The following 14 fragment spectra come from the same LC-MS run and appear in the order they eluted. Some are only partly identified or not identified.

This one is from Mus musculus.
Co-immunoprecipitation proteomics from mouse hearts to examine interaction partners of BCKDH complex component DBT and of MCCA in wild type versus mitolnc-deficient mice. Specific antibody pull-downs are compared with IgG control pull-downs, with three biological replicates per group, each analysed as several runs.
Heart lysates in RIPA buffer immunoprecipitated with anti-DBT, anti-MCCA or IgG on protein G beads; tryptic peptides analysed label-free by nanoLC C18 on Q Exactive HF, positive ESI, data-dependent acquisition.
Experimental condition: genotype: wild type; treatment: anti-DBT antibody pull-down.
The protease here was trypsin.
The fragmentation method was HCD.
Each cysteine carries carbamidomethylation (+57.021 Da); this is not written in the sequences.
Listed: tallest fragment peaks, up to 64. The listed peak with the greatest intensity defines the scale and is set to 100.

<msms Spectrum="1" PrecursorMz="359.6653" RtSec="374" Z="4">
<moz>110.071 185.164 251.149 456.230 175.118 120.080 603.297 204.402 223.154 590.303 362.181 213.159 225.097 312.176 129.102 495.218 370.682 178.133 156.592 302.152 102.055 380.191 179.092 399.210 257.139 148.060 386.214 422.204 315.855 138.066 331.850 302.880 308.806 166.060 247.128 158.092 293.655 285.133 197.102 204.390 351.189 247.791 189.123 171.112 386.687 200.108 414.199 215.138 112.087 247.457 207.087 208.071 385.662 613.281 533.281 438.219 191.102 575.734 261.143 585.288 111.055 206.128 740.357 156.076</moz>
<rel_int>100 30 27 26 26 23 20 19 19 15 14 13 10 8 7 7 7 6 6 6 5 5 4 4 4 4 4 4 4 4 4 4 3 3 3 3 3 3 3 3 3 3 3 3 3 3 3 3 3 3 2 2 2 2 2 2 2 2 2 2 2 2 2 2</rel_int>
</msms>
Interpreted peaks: y1 +R = 175.12, y2 +H = 312.18, y2^2 = 156.59, y3 +S = 399.21, y3^2 = 200.11, y4 +G = 456.23, y5 +F = 603.30, y5^2 = 302.15, y6 +H = 740.36, y6^2 = 370.68, y6^3 = 247.46, y7^2 +S = 414.20, b2 +HL = 251.15, b3 +E = 380.19, b4 +N[Deamidated] = 495.22, y1-17 = 158.09, y3-18^2 = 191.10, y4-18 = 438.22, y5-18 = 585.29, b3-18 = 362.18, a2 = 223.15, int SH-28 = 197.10, int SH-18 = 207.09, int SH = 225.10, int HF-28 = 257.14, int HF = 285.13, immonium E = 102.06, immonium H = 110.07, immonium R-17 = 112.09, immonium F = 120.08
Candidate sequences:
- HLEN[Deamidated]NSHFGSHR (prob. 90%)
- HLENN[Deamidated]SHFGSHR (prob. 10%)

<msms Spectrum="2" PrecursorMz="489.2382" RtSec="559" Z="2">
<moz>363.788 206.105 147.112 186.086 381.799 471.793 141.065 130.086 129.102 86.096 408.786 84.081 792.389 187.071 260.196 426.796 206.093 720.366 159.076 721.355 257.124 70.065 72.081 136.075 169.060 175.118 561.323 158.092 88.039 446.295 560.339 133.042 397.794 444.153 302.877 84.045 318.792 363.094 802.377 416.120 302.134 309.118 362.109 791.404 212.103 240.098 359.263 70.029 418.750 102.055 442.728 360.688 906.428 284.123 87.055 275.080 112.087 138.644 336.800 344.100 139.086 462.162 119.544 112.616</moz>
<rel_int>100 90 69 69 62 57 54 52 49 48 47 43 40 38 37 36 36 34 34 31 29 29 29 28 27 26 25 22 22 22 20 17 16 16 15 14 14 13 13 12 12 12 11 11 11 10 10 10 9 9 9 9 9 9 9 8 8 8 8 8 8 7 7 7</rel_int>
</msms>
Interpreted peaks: y1 +K = 147.11, y2 +I = 260.20, y3 +V = 359.26, y4 +S = 446.30, y5 +N[Deamidated] = 561.32, y6 +C = 721.36, y7 +A = 792.39, y8 +N = 906.43, b2 +AN = 186.09, b3 +A = 257.12, y1-18 = 129.10, y1-17 = 130.09, b2-17 = 169.06, b3-17 = 240.10, a2 = 158.09, int N[Deamidated]SV-18 = 284.12, int N[Deamidated]SV = 302.13, int CN[Deamidated]S = 363.09, int CN[Deamidated]SV = 462.16, immonium V = 72.08, immonium K-17 = 84.08, immonium L/I = 86.10, immonium N = 87.06, immonium C(cam) = 133.04
Candidate sequences:
- ANACN[Deamidated]SVIK (prob. 98%)

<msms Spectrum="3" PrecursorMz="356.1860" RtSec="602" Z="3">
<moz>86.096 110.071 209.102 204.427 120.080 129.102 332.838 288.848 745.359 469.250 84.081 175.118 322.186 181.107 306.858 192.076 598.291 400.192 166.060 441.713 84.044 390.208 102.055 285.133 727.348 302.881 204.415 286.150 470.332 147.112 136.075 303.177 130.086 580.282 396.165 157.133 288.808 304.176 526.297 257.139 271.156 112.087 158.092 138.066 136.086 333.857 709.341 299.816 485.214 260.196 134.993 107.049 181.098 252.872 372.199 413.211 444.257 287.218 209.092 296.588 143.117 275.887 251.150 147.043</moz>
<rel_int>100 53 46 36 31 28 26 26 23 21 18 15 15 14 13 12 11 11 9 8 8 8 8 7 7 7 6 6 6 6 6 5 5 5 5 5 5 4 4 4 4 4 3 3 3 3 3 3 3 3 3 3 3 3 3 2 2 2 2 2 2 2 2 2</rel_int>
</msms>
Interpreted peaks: y1 +R = 175.12, y2 +Q = 303.18, y3 +S[Dehydrated] = 372.20, y6 +FEP = 745.36, y7^2 +H = 441.71, b3 +LAH = 322.19, b4 +F = 469.25, b5 +E = 598.29, y1-17 = 158.09, y2-17 = 286.15, y6-18 = 727.35, b3-18 = 304.18, b5-18 = 580.28, a2 = 157.13, int AH-28 = 181.11, int AH = 209.10, int HF-28 = 257.14, int HF = 285.13, int AHFE = 485.21, immonium E-18 = 84.04, immonium L/I = 86.10, immonium E = 102.06, immonium H = 110.07, immonium R-17 = 112.09, immonium F = 120.08
Candidate sequences:
- LAHFEPS[Dehydrated]QR (prob. 70%)
- LAHFE[Dehydrated]PSQR (prob. 5%)

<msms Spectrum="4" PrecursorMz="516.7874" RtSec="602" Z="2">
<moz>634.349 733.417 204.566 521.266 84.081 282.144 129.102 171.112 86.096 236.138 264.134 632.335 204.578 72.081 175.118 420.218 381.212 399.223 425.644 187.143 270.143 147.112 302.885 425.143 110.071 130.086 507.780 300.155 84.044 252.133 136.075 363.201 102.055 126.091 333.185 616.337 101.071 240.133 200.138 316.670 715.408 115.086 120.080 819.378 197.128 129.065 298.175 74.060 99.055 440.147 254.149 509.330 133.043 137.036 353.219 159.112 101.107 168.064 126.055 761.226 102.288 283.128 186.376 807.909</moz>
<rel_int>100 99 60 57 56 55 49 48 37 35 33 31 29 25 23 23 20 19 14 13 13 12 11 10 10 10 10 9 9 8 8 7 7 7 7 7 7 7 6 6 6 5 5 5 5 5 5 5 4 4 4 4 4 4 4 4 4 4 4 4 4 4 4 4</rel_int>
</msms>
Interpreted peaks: y1 +K = 147.11, y4 +NM[Oxidation]L = 521.27, y5 +L = 634.35, y6 +V = 733.42, b1 +[Acetyl]-K = 171.11, b2 +E = 300.16, b3 +V = 399.22, y1-18 = 129.10, y1-17 = 130.09, b2-18 = 282.14, b2-17 = 283.13, b3-18 = 381.21, p-18^2 = 507.78, immonium V = 72.08, immonium E-18 = 84.04, immonium K-17 = 84.08, immonium L/I = 86.10, immonium K = 101.11, immonium E = 102.06
Candidate sequences:
- [Acetyl]-KEVLNM[Oxidation]LK (prob. 85%)

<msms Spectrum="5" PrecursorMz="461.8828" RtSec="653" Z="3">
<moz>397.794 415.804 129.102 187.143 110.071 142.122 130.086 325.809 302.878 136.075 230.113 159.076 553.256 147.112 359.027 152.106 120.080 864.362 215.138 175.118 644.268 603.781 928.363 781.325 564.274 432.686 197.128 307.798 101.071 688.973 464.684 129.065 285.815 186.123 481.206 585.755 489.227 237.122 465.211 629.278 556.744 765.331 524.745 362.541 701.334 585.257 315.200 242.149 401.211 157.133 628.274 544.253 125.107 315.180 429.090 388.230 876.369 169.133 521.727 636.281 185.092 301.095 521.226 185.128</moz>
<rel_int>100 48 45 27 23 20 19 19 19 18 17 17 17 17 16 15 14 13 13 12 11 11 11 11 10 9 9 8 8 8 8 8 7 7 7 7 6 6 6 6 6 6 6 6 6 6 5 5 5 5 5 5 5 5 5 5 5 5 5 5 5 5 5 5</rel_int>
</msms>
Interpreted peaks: y1 +K = 147.11, y4 +GNM[Dioxidation] = 481.21, y5 +Y = 644.27, y6 +H = 781.33, y7 +M[Oxidation] = 928.36, y7^2 = 464.68, y8^2 +I = 521.23, y9^2 +A = 556.74, y10^2 +G = 585.26, b2 +LT = 215.14, y1-18 = 129.10, y1-17 = 130.09, y7-64 = 864.36, y7-64^2 = 432.69, y8-64^2 = 489.23, y9-64^2 = 524.75, y10-64^2 = 553.26, b2-18 = 197.13, a2 = 187.14, int TGA = 230.11, int GAI = 242.15, immonium H = 110.07, immonium Y = 136.08, y8^2+i = 521.73, y10^2+i = 585.76
Candidate sequences:
- LTGAIM[Oxidation]HYGNM[Dioxidation]K (prob. 85%)

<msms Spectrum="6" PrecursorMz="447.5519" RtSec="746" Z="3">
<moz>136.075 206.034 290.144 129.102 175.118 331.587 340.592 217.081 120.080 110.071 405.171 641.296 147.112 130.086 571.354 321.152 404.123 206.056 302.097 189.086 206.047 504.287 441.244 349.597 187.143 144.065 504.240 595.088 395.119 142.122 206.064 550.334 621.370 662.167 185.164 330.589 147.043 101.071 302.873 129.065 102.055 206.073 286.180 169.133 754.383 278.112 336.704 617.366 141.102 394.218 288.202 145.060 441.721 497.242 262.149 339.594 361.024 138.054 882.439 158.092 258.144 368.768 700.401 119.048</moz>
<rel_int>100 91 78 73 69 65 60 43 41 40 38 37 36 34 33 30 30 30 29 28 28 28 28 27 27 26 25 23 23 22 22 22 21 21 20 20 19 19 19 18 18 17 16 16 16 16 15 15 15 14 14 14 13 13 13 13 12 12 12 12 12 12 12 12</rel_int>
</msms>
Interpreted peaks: y1 +R = 175.12, y2 +D = 290.14, y3 +N[Deamidated] = 405.17, y4 +V = 504.24, y5 +H = 641.30, y5^2 = 321.15, y6 +I = 754.38, y8 +GA = 882.44, y8^2 = 441.72, y1-17 = 158.09, y9-18^2 = 497.24, a2 = 187.14, int DEG = 302.10, immonium E = 102.06, immonium H = 110.07
Candidate sequences:
- LTDEGAIHVN[Deamidated]DR (prob. 99%)

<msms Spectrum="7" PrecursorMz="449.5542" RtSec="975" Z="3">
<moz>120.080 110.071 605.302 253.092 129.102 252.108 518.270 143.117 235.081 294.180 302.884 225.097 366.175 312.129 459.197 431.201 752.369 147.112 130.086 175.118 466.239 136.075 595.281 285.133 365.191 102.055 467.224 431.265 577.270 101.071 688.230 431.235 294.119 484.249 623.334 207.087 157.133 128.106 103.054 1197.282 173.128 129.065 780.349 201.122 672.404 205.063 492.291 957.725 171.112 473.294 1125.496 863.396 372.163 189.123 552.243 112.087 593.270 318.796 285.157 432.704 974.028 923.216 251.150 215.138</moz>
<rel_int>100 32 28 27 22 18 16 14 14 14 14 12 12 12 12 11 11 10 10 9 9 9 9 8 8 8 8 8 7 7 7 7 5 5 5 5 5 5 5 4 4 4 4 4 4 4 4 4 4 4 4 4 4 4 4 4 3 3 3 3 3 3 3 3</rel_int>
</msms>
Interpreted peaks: y1 +K = 147.11, y2 +F = 294.18, y3 +H = 431.24, y4 +S = 518.27, y5 +S = 605.30, y6 +F = 752.37, b2 +NH = 252.11, b3 +L = 365.19, b4 +T = 466.24, b5 +Q[Deamidated] = 595.28, y1-18 = 129.10, y1-17 = 130.09, y7-18 = 863.40, b2-17 = 235.08, b5-18 = 577.27, int SH-18 = 207.09, int LT = 215.14, int SH = 225.10, int HL = 251.15, int HF = 285.13, int SSH-18 = 294.12, int SSH = 312.13, int SHF = 372.16, int FSSH = 459.20, immonium H = 110.07, immonium F = 120.08
Candidate sequences:
- NHLTQ[Deamidated]FSSHFK (prob. 60%)
- N[Deamidated]HLTQFSSHFK (prob. 35%)

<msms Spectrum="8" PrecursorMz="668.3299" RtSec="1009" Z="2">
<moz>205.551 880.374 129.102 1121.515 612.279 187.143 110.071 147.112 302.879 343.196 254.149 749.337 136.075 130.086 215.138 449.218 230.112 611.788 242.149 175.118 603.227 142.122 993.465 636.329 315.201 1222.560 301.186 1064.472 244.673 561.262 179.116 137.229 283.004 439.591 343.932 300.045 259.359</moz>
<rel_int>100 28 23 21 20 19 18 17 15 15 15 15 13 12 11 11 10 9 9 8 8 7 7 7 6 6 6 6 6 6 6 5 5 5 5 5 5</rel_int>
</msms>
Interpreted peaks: y1 +K = 147.11, y4 +GNM = 449.22, y5 +Y = 612.28, y6 +H = 749.34, y7 +M = 880.37, y8 +I = 993.47, y10 +GA = 1121.52, y10^2 = 561.26, y11 +T = 1222.56, y11^2 = 611.79, b2 +LT = 215.14, b4 +GA = 343.20, y1-18 = 129.10, y1-17 = 130.09, b3-18 = 254.15, a2 = 187.14, a4 = 315.20, int TGA = 230.11, int GAI = 242.15, immonium H = 110.07, immonium Y = 136.08
Candidate sequences:
- LTGAIMHYGNMK (prob. 80%)
- LTGAIMHFGNM[Oxidation]K (prob. 5%)

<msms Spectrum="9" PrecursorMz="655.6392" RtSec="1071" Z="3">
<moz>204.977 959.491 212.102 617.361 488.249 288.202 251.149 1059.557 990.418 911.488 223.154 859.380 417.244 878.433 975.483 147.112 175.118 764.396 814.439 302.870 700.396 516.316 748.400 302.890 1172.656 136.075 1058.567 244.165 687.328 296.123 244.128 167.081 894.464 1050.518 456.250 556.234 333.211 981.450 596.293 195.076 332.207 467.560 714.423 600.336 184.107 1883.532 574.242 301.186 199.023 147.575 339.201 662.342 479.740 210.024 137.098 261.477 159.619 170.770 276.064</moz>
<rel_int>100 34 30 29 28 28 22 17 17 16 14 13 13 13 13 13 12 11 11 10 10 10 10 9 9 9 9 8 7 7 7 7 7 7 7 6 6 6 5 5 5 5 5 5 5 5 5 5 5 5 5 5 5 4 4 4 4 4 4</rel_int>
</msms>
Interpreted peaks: y1 +R = 175.12, y2 +L = 288.20, y3 +E = 417.24, y4 +V = 516.32, y5 +T = 617.36, y6 +M[Oxidation] = 764.40, y7 +N = 878.43, y8 +P = 975.48, y8^2 = 488.25, b2 +KD = 244.13, b5 +ENS = 574.24, b6 +I = 687.33, b8 +N[Deamidated]G = 859.38, b9 +M = 990.42, y5-17 = 600.34, y6-64 = 700.40, y7-64 = 814.44, y8-64 = 911.49, y8-64^2 = 456.25, y8-17^2 = 479.74, b5-18 = 556.23
Candidate sequences:
- KDENSIN[Deamidated]GMPNM[Oxidation]TVELR (prob. 90%)

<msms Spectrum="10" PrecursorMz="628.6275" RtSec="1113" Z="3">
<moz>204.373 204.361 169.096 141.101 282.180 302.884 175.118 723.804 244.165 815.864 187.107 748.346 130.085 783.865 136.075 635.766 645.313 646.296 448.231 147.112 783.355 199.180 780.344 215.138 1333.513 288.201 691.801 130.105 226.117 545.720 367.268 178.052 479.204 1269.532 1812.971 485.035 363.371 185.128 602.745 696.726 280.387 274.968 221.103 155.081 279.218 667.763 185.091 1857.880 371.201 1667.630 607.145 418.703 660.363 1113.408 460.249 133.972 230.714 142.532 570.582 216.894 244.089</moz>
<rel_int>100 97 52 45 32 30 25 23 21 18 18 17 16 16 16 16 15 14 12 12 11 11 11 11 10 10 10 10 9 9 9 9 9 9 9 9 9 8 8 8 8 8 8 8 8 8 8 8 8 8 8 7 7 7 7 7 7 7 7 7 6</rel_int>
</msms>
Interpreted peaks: y1 +R = 175.12, y2 +I = 288.20, y3 +C = 448.23, y8^2 = 545.72, y9^2 +N = 602.75, y10 +E = 1333.51, y11^2 +I = 723.80, y12^2 +L = 780.34, y13^2 +A = 815.86, y5-64 = 646.30, y6-64 = 783.36, y11-64^2 = 691.80, y12-64^2 = 748.35, y13-64^2 = 783.87
Candidate sequences:
- GVPALIENDQHM[Oxidation]N[Deamidated]CIR (prob. 60%)
- GVPALIENDQ[Deamidated]HM[Oxidation]NCIR (prob. 25%)

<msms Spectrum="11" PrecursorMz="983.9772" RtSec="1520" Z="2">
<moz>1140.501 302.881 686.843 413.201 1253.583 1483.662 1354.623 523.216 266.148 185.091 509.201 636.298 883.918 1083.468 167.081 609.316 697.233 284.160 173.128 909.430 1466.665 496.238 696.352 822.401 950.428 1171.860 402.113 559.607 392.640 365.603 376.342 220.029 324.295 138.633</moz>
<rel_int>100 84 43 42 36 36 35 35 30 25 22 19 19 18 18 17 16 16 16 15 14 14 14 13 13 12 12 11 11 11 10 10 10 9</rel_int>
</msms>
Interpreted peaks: none made
Candidate sequences: unknown

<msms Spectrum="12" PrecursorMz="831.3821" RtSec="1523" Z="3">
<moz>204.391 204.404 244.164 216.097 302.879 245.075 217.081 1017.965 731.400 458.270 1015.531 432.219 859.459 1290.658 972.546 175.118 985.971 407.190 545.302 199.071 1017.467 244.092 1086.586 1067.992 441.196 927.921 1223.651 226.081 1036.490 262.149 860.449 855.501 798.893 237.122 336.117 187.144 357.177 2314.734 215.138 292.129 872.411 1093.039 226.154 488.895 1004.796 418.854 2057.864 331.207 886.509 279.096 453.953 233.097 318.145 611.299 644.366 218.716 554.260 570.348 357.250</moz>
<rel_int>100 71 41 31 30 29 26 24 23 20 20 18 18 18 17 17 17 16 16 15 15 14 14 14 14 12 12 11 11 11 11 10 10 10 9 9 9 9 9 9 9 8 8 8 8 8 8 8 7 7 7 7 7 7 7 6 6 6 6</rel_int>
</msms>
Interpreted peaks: y1 +R = 175.12, y3 +QE = 432.22, y4 +L = 545.30, y5 +V = 644.37, y6 +S = 731.40, y7 +Q = 859.46, y8 +L = 972.55, y9 +N = 1086.59, y10 +H = 1223.65, y16^2 = 1017.47, y17^2 +T = 1067.99, b2 +NE = 244.09, b3 +L = 357.18, b2-18 = 226.08, b4-17 = 441.20, a2 = 216.10, y16^2+i = 1017.97
Candidate sequences:
- NELTYQM[Oxidation]EQDHNLQSVLQER via the M+1 peak (prob. 55%)
- NELTYQM[Oxidation]EQ[Deamidated]DHNLQSVLQER (prob. 25%)

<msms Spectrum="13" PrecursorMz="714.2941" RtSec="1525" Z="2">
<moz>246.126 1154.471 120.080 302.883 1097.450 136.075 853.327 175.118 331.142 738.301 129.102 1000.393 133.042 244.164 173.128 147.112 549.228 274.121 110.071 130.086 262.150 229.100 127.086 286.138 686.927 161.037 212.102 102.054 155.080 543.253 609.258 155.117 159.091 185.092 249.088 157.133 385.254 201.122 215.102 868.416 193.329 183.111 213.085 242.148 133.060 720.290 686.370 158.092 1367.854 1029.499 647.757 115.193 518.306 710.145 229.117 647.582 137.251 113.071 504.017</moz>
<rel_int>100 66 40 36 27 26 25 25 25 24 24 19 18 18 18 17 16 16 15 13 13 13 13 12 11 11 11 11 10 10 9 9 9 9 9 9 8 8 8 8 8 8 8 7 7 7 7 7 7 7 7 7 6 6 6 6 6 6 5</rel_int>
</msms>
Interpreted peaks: y1 +R = 175.12, y2 +S = 262.15, y4 +W[Dioxidation]E = 609.26, y5 +E = 738.30, y6 +D = 853.33, y7 +F = 1000.39, y8 +P = 1097.45, y8^2 = 549.23, y9 +G = 1154.47, b2 +CL = 274.12, b3 +G = 331.14, y1-17 = 158.09, y5-18 = 720.29, a1 = 133.04, a2 = 246.13, int GP-28 = 127.09, int GP = 155.08, immonium E = 102.05, immonium F = 120.08, immonium W = 159.09
Candidate sequences:
- CLGPFDEW[Dioxidation]ESR (prob. 90%)

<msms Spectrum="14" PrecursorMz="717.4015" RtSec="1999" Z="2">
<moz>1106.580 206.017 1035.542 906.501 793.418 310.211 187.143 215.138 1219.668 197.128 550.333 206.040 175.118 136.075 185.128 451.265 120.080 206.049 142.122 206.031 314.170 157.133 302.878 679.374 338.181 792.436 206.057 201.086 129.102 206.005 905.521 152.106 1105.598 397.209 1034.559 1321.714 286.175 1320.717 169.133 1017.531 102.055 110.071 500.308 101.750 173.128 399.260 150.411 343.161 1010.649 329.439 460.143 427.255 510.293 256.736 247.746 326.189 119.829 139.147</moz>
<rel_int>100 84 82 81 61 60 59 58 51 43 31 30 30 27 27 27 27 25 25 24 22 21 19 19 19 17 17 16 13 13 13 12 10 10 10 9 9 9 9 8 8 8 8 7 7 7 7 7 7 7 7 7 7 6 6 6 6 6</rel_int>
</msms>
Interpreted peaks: y1 +R = 175.12, y2 +Y = 338.18, y3 +L = 451.27, y4 +V = 550.33, y5 +Q[Deamidated] = 679.37, y6 +N = 793.42, y6^2 = 397.21, y7 +L = 906.50, y8 +E = 1035.54, y9 +A = 1106.58, y10 +L = 1219.67, y11 +T = 1320.72, b2 +LT = 215.14, b4 +LA = 399.26, y8-18 = 1017.53, b2-18 = 197.13, b3-18 = 310.21, b5-18 = 510.29, a2 = 187.14, int LA-28 = 157.13, int LA = 185.13, int AE = 201.09, int TLA = 286.18, int LAE = 314.17, int NQ[Deamidated]V = 343.16, int LAEL = 427.26, immonium E = 102.06, immonium Y = 136.08, y11+i = 1321.71
Candidate sequences:
- LTLAELNQ[Deamidated]VLYR (prob. 98%)